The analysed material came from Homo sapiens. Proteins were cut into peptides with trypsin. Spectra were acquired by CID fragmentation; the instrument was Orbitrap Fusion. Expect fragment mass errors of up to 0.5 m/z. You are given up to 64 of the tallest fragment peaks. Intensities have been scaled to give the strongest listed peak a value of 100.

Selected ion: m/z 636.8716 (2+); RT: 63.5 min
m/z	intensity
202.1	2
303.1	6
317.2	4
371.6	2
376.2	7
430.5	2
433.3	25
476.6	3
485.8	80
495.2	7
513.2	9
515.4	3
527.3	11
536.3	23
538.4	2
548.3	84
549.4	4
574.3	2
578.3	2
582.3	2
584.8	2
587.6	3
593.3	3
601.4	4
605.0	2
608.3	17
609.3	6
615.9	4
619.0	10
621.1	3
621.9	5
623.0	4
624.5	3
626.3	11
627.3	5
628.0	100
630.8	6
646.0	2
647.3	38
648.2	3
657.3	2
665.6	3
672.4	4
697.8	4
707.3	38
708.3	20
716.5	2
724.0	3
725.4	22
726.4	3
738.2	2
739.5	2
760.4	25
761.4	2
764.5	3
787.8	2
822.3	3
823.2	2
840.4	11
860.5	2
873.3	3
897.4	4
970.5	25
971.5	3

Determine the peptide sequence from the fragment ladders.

The neutral mass of the precursor (m/z 636.8716, 2+) is 1271.729 Da.

Reading the y ions from the C-terminus, with water plus a proton (19.018) as the start:
y1 376.2: +357.2 = K(+229.16)
y2 433.3: +57.1 = G
y3 548.3: +115.0 = D
y4 647.3: +99.0 = V
y5 760.4: +113.1 = L/I
y7 970.5: +210.1 = perhaps L/I + P (order unknown)
Spacing between the final y ion and MH+: 302.2 = a gap of unknown composition

The b ladder begins at 1.007 (a proton) and is read from the N-terminus:
b2 202.1: +201.1 = perhaps N + S (order unknown)
b3 303.1: +101.0 = T
b5 513.2: +210.1 = perhaps L/I + P (order unknown)
b6 626.3: +113.1 = L/I
b7 725.4: +99.1 = V
b8 840.4: +115.0 = D
b9 897.4: +57.0 = G
From the final b ion to the full peptide (MH+, water subtracted): 357.3 = K(+229.16)

Sequence with mass gaps: (201.1 Da)T(210.1 Da)LVDGK[+229.1629]. I and L are not distinguished.

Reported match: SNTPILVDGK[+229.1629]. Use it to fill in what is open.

SN accounts for the 201.1 gap (calc. 201.075).
PI accounts for the 210.1 gap (calc. 210.137).
The whole peptide comes to 1271.729 Da, against 1271.729 measured.

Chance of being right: 99%
Ions assigned:
202.1	b2
303.1	b3
376.2	y1
433.3	y2
485.8	y7^2
495.2	b5-18
513.2	b5
527.3	y8-18^2
536.3	y8^2
548.3	y3
549.4	y3 isotope
593.3	y9^2
608.3	b6-18
626.3	b6
627.3	b6 isotope
628.0	prec-18^2
647.3	y4
648.2	y4 isotope
707.3	b7-18
725.4	b7
726.4	b7 isotope
760.4	y5
761.4	y5 isotope
822.3	b8-18
823.2	b8-18 isotope
840.4	b8
897.4	b9
970.5	y7
971.5	y7 isotope